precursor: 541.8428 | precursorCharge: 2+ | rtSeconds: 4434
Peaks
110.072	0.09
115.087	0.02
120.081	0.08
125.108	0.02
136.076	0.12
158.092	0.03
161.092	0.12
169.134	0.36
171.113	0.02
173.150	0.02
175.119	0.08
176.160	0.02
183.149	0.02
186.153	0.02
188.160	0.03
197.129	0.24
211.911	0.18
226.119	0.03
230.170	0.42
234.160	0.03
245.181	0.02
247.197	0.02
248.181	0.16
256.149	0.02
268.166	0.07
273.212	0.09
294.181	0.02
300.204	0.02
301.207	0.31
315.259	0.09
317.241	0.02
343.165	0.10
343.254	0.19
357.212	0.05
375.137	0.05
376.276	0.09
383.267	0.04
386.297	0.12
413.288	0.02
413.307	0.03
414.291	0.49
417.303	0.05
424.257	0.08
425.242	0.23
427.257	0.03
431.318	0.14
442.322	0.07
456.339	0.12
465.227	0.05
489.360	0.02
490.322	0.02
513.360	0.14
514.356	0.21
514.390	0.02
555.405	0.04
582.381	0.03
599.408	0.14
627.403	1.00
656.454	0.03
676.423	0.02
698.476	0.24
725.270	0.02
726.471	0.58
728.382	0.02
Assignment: [TMT6plex]-LIGNVPVAA (prob. 99%)
Formula: C47[13C]4H88N11[15N]O13
Monoisotopic mass: 1081.6698 Da
Mass error: +1.1 ppm
Matched intensity: 43%
Backbone bonds with an ion: 6 of 8
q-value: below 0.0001
Fragment annotation:
ion	m/z
y(2)	161.092
cleaved tag	230.170
internal PVA	268.166
a(1)	315.259
b(1)	343.254
y(4)	357.212
b(2)	456.339
b(3)	513.360
a(4)	599.408
b(4)	627.403
a(5)	698.476
b(5)	726.471

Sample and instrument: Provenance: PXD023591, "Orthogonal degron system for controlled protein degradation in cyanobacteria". Biological source: Synechococcus elongatus PCC 7942 = FACHB-805. The sample: strain: PCC 7942; method: TMT labelling, nanoLC-MS/MS Q Exactive HF-X, HCD DDA; mixed conditions: uninduced, 2 h induced, 4 h induced degron system (3 replicates each). Peptides were produced with trypsin as the protease.